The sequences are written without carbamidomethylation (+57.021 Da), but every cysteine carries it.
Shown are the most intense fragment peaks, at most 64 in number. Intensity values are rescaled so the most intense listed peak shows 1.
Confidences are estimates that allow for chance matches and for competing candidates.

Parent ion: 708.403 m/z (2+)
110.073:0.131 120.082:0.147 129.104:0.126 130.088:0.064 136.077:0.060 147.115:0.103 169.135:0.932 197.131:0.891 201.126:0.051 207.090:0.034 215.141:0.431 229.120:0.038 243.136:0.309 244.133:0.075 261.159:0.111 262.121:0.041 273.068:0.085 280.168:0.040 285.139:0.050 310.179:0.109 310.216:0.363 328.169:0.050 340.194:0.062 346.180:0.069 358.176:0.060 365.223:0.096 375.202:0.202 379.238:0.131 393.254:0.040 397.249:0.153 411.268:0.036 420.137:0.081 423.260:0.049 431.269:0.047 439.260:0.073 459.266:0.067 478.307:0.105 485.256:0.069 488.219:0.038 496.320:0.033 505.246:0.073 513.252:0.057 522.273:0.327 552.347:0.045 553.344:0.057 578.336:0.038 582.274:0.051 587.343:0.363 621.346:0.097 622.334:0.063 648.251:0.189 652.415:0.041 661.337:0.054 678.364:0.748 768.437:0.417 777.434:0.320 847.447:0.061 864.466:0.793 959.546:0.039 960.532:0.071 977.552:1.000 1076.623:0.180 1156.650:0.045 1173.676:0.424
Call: LEPVLSVGVFNNK [99%]
Modifications: none
Formula: C65H106N16O19
Theoretical neutral mass: 1414.7820 Da
Share of listed intensity explained: 80%
Organism: Homo sapiens
Order not shown by the fragments: L1-E2
Assigned peaks:
147.115	y1
261.159	y2
375.202	y3
522.273	y4
621.346	y5
678.364	y6
777.434	y7
864.466	y8
977.552	y9
1076.623	y10
1173.676	y11
587.343	y11 2+
243.136	b2
340.194	b3
439.260	b4
552.347	b5
129.104	y1-H2O
130.088	y1-NH3
244.133	y2-NH3
358.176	y3-NH3
505.246	y4-NH3
661.337	y6-NH3
847.447	y8-NH3
959.546	y9-H2O
960.532	y9-NH3
1156.650	y11-NH3
578.336	y11-H2O 2+
215.141	a2
411.268	a4
169.135	int(PV-CO)
197.131	int(PV)
201.126	int(LS)
262.121	int(FN)
310.216	int(PVL)
397.249	int(PVLS)
496.320	int(PVLSV)
553.344	int(PVLSVG)
120.082	immonium F

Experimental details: The biological material was derived from Homo sapiens. Peptides were fragmented with HCD.